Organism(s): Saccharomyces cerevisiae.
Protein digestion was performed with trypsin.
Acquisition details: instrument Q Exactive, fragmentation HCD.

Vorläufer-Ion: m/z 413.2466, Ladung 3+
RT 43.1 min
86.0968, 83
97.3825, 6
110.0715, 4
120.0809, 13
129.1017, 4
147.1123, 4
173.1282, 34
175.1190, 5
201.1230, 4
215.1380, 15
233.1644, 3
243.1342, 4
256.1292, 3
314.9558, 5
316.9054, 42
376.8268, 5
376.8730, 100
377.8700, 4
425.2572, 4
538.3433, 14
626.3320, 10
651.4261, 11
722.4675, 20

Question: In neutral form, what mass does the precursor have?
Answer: That works out to 1236.718 Da: (m/z − 1.00728) × 3.

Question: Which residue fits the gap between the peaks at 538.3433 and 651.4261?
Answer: The two peaks differ by 113.0828; this matches leucine or isoleucine (L/I), residue mass 113.0841.

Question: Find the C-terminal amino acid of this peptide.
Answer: Arginine, i.e. R.

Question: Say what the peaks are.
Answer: 86.0968 (imm. L/I), 110.0715 (imm. H), 175.1190 (y1), 215.1380 (a2), 243.1342 (b2), 425.2572 (y3), 538.3433 (y4), 651.4261 (y5), 722.4675 (y6)

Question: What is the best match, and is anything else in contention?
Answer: IESSVALLHLR [0.99]